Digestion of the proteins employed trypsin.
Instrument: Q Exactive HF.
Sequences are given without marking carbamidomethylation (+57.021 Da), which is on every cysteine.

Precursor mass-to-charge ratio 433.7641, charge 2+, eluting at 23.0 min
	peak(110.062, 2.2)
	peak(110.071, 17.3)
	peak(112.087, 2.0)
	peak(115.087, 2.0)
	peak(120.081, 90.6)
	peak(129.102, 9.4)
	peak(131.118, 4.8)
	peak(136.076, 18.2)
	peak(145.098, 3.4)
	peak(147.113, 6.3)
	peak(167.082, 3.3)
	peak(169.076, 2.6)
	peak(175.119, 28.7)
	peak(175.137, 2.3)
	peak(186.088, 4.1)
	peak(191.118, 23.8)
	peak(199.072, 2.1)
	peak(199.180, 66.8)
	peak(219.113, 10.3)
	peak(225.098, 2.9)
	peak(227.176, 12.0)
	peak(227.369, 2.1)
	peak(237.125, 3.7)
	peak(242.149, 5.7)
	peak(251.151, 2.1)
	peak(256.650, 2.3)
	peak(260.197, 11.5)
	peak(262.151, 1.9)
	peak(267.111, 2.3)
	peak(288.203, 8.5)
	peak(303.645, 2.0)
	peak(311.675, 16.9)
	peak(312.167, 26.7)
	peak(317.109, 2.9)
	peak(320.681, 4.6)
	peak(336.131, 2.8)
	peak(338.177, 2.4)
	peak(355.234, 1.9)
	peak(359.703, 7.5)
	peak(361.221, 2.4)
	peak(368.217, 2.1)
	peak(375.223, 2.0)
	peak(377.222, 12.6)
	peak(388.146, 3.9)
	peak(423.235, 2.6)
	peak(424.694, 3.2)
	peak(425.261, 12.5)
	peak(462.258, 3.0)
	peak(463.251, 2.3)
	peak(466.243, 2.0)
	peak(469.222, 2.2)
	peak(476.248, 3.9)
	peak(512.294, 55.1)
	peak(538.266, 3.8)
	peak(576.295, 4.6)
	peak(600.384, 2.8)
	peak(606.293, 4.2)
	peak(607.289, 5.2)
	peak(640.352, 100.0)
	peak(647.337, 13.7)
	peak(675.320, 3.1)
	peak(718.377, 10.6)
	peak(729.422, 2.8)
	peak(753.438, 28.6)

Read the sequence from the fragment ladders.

The precursor has m/z 433.7641 and charge 2+, which gives a neutral mass of 865.514 Da.

For the y series, read from the C-terminus and start from water plus a proton (19.018):
y1 175.119: +156.101 = R
y2 288.203: +113.084 = L/I
y3 425.261: +137.058 = H
y4 512.294: +87.033 = S
y5 640.352: +128.058 = Q
y6 753.438: +113.086 = L/I
From the last y ion to the whole peptide (MH+): 113.08 = L/I

Here is the b series, read from the N-terminus and starting from a proton (1.007):
b2 227.176: +226.169 = maybe L/I + L/I
b3 355.234: +128.058 = Q

So the match is LLQSHLR, and its mass works out to 865.513 Da. The steps do not tell L from I, so the letters chosen there are not shown by the ladders.

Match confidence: 99%
Peak labels: y1 (175.12), y2 (288.20), y3 (425.26), y4 (512.29), y4++ (256.65), y5 (640.35), y5++ (320.68), y6 (753.44), y6++ (377.22), b2 (227.18), b3 (355.23), y5-H2O++ (311.68), y5-NH3++ (312.17), y6-H2O++ (368.22), a2 (199.18), internal SH (225.10), internal LQ (242.15), internal HL (251.15), internal LQSH (466.24), H immonium (110.07), R-NH3 immonium (112.09)
Apparently also in the isolation window: FAANSDLK (2+, m/z 433.23): y1 (147.11), b2 (219.11), y2 (260.20), y3 (375.22), y4 (462.26), y5 (576.30), y6 (647.34), y7 (718.38)